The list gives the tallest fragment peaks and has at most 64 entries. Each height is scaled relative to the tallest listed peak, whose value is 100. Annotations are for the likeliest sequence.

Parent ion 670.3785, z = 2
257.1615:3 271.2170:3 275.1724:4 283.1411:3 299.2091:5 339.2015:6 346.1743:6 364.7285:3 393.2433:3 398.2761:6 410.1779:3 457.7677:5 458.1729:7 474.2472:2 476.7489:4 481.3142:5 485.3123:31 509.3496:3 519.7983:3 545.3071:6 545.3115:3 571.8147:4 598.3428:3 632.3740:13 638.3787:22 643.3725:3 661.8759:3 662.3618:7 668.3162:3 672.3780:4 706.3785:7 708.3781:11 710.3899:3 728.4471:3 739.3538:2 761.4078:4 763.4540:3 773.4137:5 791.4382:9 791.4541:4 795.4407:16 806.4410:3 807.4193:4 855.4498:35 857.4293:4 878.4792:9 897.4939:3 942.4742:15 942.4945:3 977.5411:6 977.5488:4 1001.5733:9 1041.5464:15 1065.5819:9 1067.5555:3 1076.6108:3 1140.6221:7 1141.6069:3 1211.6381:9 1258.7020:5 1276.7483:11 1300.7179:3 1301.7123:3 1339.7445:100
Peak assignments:
y_2-H2O	257.1615
a_3	271.2170
y_2	275.1724
b_3	299.2091
int(PIQ)	339.2015
b_6-NH3²⁺	346.1743
b_4	398.2761
int(VM(+15.99)Y)	410.1779
int(M(+15.99)YF)	458.1729
b_8²⁺	476.7489
b_5-CH4SO	481.3142
y_4	485.3123
b_5	545.3115
y_5	632.3740
prec-CH4SO²⁺	638.3787
b_6	708.3781
y_6	795.4407
b_7	855.4498
y_7-CH4SO	878.4792
y_7	942.4742
y_8-CH4SO	977.5488
y_8	1041.5464
b_9	1065.5819
y_9-CH4SO	1076.6108
y_9	1140.6221
y_10	1211.6381
prec	1339.7445
Candidates:
#1 KAVVM(+15.99)YFPIQK | confident
Chemical formula: C64H102N14O15S; Calculated mass: 1338.7370 Da; Matched intensity: 70%; Bonds covered: 9 of 10; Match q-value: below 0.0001; Observed mass: 1338.742 Da

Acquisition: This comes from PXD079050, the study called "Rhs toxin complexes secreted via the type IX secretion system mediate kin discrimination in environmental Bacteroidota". Taxonomy: Chryseobacterium nematophagum. Proteolytic enzyme: trypsin. Measured on timsTOF HT.